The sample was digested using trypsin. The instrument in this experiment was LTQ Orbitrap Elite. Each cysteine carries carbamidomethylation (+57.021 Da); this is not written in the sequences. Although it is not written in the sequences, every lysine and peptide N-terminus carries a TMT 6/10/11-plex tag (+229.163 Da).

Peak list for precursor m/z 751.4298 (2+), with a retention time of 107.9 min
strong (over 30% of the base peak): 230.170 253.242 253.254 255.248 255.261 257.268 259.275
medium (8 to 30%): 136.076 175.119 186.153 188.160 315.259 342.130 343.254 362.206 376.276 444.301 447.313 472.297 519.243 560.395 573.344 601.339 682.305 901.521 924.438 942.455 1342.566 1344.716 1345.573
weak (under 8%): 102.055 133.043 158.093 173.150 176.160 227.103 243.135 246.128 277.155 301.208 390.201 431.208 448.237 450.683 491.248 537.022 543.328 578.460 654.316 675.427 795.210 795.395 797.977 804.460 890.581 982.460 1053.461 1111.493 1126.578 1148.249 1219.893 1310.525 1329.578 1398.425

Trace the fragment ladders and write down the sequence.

Charge 2+ and m/z 751.4298 put the neutral mass of the precursor at 1500.845 Da.

Reading from the C-terminal end, the y series starts at water plus a proton (19.018):
y1 376.276: +357.258 = K(+229.16)
y2 447.313: +71.037 = A
y3 560.395: +113.082 = L/I
y4 675.427: +115.032 = D
y5 804.460: +129.033 = E
y6 901.521: +97.061 = P
Last y -> MH+ (whole peptide): 600.33 = an open gap

b ions read from the N-terminal end; the starting point is a proton (1.007):
b1 343.254: +342.247 = L/I with the terminal +229.16
b2 472.297: +129.043 = E
b3 601.339: +129.042 = E
b ion 942.455: +341.116 = an open gap
b ion 1126.578: +184.123 = possibly A + L/I (order not shown)
Step from the last b ion to MH+ less water: 357.26 = K(+229.16)

Matched peptide: LEEPEDLAK. Calculated mass: 1500.844 Da. The mass differences alone cannot distinguish L from I.

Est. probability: 0.99
Annotated peaks:
102.055	imm(E)
230.170	whole tag
315.259	a(1)
343.254	b(1)
376.276	y(1)
444.301	a(2)
447.313	y(2)
472.297	b(2)
560.395	y(3)
573.344	a(3)
601.339	b(3)
675.427	y(4)
804.460	y(5)
901.521	y(6)
924.438	b(6)-H2O
942.455	b(6)
1126.578	b(8)
Probably co-isolated: CEYLEECLR/2 at m/z 750.86, with y(1) 175.119, y(3) 448.237, b(2) 519.243, b(3) 682.305, b(4) 795.395, y(7) 982.460